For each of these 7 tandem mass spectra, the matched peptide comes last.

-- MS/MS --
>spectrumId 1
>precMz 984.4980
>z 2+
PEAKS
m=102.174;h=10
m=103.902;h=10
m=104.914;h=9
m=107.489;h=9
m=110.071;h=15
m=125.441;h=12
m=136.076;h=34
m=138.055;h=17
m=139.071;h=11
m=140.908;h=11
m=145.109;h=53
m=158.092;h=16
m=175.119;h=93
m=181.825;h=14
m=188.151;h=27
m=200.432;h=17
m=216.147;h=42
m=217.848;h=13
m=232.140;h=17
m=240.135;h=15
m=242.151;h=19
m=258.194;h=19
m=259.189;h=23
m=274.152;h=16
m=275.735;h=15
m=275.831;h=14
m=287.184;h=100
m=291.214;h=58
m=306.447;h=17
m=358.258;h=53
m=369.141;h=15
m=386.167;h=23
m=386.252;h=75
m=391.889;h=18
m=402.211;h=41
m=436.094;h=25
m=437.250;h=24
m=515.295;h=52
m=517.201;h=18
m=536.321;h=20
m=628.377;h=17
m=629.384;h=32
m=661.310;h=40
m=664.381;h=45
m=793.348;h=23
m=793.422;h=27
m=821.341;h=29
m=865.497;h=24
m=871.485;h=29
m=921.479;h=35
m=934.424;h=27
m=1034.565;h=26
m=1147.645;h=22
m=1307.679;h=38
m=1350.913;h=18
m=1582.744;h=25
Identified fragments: 175.12 -> y1, 437.25 -> y3, 536.32 -> y4, 664.38 -> y5, 793.42 -> y6, 921.48 -> y7, 1034.57 -> y8, 1147.65 -> y9, 1307.68 -> y10, 1582.74 -> y12, 216.15 -> b1, 287.18 -> b2, 386.25 -> b3, 661.31 -> b5, 821.34 -> b6, 934.42 -> b7, 158.09 -> y1-NH3, 188.15 -> a1, 259.19 -> a2, 358.26 -> a3, 793.35 -> a6, 242.15 -> LQ internal, 386.17 -> QEQ internal, 436.09 -> C(cam)DC(cam) internal, 136.08 -> immonium Y, 145.11 -> cleaved tag
Leading candidate: (itraq4)-AAVC(cam)DC(cam)ILQEQVYVR (confident)

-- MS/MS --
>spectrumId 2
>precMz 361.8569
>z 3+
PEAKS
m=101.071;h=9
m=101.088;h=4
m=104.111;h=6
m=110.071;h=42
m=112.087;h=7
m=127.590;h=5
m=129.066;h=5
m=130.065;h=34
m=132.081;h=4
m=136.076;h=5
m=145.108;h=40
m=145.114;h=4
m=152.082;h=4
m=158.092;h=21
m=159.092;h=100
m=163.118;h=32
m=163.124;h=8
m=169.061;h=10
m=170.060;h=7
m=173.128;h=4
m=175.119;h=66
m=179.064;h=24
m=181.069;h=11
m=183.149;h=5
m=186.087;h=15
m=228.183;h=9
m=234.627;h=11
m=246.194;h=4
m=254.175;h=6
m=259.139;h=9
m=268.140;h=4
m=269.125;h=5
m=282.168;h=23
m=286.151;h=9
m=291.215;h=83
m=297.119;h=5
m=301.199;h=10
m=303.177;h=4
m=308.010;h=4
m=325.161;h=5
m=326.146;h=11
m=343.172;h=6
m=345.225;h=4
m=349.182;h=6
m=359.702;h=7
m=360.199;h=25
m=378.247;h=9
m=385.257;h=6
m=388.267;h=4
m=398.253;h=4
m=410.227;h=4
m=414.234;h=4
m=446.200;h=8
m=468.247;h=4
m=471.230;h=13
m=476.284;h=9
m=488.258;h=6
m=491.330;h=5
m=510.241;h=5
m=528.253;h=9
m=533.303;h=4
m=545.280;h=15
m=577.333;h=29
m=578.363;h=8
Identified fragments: 175.12 -> y1, 303.18 -> y2, 360.20 -> y3, 488.26 -> y4, 545.28 -> y5, 282.17 -> b1, 468.25 -> b2, 234.63 -> b2^2, 158.09 -> y1-NH3, 286.15 -> y2-NH3, 343.17 -> y3-NH3, 471.23 -> y4-NH3, 528.25 -> y5-NH3, 254.18 -> a1, 129.07 -> AG internal, 186.09 -> GQ internal, 101.07 -> immonium Q, 110.07 -> immonium H, 112.09 -> immonium R-NH3, 159.09 -> immonium W, 145.11 -> cleaved tag
Leading candidate: (itraq4)-HWAGQGQR (confident)

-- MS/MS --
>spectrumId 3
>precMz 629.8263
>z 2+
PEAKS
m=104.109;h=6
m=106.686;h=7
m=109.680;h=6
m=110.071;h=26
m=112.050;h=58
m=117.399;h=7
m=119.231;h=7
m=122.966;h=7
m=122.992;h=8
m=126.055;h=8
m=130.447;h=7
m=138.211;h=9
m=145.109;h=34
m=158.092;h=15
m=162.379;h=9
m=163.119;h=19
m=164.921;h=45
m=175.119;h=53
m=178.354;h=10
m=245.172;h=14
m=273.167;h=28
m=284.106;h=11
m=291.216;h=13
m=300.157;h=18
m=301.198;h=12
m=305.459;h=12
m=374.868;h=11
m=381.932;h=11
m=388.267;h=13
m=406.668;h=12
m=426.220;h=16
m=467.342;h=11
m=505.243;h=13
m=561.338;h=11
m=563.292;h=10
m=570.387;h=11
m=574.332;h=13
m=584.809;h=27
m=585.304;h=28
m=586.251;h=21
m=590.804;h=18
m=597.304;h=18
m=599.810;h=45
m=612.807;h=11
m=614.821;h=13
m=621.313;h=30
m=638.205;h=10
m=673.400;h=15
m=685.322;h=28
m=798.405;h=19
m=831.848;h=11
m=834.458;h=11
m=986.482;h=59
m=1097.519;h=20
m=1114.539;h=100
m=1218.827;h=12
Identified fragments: 175.12 -> y1, 426.22 -> y3, 586.25 -> y4, 685.32 -> y5, 798.41 -> y6, 986.48 -> y8, 273.17 -> b1, 574.33 -> b4, 673.40 -> b5, 158.09 -> y1-NH3, 245.17 -> a1, 621.31 -> p-NH3^2, 110.07 -> immonium H, 145.11 -> cleaved tag
Leading candidate: (itraq4)-QSTIVC(cam)HNR (confident)

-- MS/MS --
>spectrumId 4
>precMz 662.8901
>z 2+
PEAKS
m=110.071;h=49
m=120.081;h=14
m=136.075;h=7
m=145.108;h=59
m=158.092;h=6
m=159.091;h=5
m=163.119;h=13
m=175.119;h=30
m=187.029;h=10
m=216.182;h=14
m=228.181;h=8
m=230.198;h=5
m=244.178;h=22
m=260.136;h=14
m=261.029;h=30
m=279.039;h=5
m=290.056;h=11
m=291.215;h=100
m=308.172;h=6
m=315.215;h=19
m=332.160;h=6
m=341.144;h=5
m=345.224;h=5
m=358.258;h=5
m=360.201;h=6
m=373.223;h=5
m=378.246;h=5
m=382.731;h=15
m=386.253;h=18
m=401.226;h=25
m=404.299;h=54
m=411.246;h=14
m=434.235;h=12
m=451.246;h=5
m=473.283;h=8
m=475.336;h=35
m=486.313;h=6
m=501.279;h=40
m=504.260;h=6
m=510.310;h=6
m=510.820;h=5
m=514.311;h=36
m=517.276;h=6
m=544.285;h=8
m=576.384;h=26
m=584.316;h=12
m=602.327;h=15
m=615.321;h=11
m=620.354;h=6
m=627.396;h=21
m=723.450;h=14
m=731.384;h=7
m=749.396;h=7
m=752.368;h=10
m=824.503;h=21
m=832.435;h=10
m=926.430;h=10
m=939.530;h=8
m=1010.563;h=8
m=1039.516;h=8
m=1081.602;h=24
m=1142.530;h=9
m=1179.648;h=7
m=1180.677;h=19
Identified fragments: 291.22 -> y1, 404.30 -> y2, 475.34 -> y3, 576.38 -> y4, 723.45 -> y5, 824.50 -> y6, 939.53 -> y7, 1010.56 -> y8, 1081.60 -> y9, 244.18 -> b1, 315.22 -> b2, 386.25 -> b3, 501.28 -> b4, 602.33 -> b5, 749.40 -> b6, 584.32 -> b5-H2O, 731.38 -> b6-H2O, 832.44 -> b7-H2O, 216.18 -> a1, 358.26 -> a3, 473.28 -> a4, 120.08 -> immonium F, 145.11 -> cleaved tag
Leading candidate: (itraq4)-VAADTFTALK(itraq4) (confident)

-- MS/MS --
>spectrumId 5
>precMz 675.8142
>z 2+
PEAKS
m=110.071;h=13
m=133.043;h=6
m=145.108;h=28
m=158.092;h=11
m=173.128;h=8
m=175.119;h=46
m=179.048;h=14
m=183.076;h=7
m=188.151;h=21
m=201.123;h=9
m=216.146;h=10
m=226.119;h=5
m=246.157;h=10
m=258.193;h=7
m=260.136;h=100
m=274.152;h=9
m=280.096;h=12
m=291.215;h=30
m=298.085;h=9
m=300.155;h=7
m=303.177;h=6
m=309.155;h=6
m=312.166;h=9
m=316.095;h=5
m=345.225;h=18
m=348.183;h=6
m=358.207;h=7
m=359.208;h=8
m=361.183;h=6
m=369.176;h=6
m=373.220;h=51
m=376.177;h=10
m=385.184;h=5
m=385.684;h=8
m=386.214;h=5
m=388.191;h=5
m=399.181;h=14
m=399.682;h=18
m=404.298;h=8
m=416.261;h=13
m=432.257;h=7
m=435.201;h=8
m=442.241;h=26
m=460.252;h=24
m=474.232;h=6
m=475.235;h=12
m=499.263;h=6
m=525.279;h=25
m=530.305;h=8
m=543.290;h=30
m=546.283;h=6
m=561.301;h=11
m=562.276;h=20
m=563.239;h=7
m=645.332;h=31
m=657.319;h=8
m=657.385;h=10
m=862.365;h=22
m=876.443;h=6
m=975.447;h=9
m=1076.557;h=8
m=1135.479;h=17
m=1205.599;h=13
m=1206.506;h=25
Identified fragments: 175.12 -> y1, 386.21 -> y4, 862.37 -> y9, 975.45 -> y10, 1135.48 -> y11, 216.15 -> b1, 376.18 -> b2, 546.28 -> b4, 158.09 -> y1-NH3, 312.17 -> y3-NH3, 188.15 -> a1, 348.18 -> a2, 133.04 -> immonium C(cam), 145.11 -> cleaved tag
Leading candidate: (itraq4)-AC(cam)LGC(cam)MGAGPGR (confident)

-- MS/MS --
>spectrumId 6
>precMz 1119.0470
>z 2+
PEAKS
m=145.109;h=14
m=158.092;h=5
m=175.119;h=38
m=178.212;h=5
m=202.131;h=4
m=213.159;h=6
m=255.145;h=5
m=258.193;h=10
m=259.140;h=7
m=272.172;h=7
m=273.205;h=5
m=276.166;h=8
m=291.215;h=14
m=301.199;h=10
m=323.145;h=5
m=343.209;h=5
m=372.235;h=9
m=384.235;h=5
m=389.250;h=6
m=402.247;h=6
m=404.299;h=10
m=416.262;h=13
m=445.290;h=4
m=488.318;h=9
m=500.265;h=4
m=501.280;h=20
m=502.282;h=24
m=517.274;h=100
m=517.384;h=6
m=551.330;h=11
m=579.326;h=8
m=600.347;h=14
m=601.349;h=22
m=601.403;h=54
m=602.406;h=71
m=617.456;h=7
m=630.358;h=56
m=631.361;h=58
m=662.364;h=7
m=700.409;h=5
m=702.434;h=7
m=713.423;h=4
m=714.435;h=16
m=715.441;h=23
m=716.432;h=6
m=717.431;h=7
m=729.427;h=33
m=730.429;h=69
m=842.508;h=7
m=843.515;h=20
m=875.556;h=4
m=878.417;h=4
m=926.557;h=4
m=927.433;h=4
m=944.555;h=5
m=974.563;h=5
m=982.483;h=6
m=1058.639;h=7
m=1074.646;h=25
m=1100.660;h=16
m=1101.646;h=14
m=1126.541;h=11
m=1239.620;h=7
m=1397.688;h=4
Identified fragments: 175.12 -> y1, 272.17 -> y2, 343.21 -> y3, 982.48 -> y9, 1126.54 -> y11, 1239.62 -> y12, 1397.69 -> y14, 258.19 -> b1, 416.26 -> b3, 579.33 -> b4, 927.43 -> b7, 158.09 -> y1-NH3, 255.15 -> y2-NH3, 662.36 -> b5-H2O, 551.33 -> a4, 145.11 -> cleaved tag
Leading candidate: (itraq4)-LTGYTC(cam)SAIGSGPYANHAPR (probable)

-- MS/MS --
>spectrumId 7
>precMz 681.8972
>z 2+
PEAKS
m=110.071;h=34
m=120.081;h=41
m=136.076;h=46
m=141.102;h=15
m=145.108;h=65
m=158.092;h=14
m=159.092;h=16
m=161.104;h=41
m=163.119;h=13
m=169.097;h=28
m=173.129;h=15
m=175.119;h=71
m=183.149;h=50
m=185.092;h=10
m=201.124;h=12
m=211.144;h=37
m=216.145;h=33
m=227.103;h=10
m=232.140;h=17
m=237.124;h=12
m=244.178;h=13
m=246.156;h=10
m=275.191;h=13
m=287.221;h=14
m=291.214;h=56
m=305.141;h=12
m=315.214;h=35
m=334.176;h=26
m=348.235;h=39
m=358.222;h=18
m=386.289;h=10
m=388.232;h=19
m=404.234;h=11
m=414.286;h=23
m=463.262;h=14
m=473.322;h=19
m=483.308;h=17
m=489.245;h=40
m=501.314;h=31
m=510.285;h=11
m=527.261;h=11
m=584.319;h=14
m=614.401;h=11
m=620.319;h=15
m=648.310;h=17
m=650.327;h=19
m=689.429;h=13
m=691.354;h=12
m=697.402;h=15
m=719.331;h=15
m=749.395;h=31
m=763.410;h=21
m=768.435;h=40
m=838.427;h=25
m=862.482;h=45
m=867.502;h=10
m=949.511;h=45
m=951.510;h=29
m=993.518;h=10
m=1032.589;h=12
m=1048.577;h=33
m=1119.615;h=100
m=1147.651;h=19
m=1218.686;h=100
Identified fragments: 175.12 -> y1, 749.40 -> y6, 862.48 -> y7, 1032.59 -> y9, 1119.62 -> y10, 244.18 -> b1, 388.23 -> b3, 501.31 -> b4, 614.40 -> b5, 158.09 -> y1-NH3, 483.31 -> b4-H2O, 473.32 -> a4, 159.09 -> immonium W, 145.11 -> cleaved tag
Leading candidate: (itraq4)-VSGLLSWTLSR (confident)

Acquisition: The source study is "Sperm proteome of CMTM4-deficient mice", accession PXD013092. Sample species: Mus musculus. Sample details: material: sperm; itraq mix: Cmtm4 knockout and wild type. Digestion enzyme: trypsin. The mass spectrometer was Q Exactive.